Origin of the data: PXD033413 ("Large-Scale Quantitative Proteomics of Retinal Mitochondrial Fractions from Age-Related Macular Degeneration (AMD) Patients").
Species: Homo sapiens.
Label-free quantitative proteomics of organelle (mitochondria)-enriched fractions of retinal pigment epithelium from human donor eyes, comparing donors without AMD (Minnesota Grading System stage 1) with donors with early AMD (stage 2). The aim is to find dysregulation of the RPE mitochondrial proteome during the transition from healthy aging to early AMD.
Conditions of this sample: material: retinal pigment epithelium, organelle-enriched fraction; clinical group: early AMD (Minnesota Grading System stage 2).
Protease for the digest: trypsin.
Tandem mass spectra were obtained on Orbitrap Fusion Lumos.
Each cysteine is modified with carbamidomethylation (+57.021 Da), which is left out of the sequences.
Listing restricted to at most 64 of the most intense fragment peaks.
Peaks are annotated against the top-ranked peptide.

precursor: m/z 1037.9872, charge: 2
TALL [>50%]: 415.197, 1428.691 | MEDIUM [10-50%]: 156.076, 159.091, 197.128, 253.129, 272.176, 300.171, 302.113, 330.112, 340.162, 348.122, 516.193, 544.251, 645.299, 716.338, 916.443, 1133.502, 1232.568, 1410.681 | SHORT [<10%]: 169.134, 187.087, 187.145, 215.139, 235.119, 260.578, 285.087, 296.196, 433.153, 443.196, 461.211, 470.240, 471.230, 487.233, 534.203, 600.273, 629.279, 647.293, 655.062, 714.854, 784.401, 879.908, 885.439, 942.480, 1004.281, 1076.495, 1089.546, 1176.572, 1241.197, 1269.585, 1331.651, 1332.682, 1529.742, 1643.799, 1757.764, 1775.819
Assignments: 156.076 -> y1 | 159.091 -> imm W | 169.134 -> int(PV-CO) | 197.128 -> int(PV) | 235.119 -> y2-H2O | 253.129 -> y2 | 272.176 -> a2 | 296.196 -> int(PVV) | 300.171 -> b2 | 302.113 -> int(WD) | 330.112 -> int(DMT-H2O) | 340.162 -> y3 | 348.122 -> int(DMT) | 415.197 -> b3 | 433.153 -> int(WDM) | 487.233 -> y4 | 534.203 -> int(WDMT) | 544.251 -> y5 | 629.279 -> b5-H2O | 645.299 -> y6 | 647.293 -> b5 | 714.854 -> y14++ | 716.338 -> y7 | 916.443 -> y9 | 942.480 -> b8 | 1076.495 -> y10 | 1133.502 -> y11 | 1232.568 -> y12 | 1331.651 -> y13 | 1410.681 -> y14-H2O | 1428.691 -> y14 | 1529.742 -> y15 | 1757.764 -> y17-H2O | 1775.819 -> y17
Leading candidate: IWDMTPVVGCSLATGFSPH, 99%
PTMs: only the fixed ones; Intensity explained: 81%; Bonds covered: 16 of 18; Protein: WD repeat and FYVE domain-containing protein 1 (WDFY1, Q8IWB7); Stretches of unproven order: I1-W2, S11-L12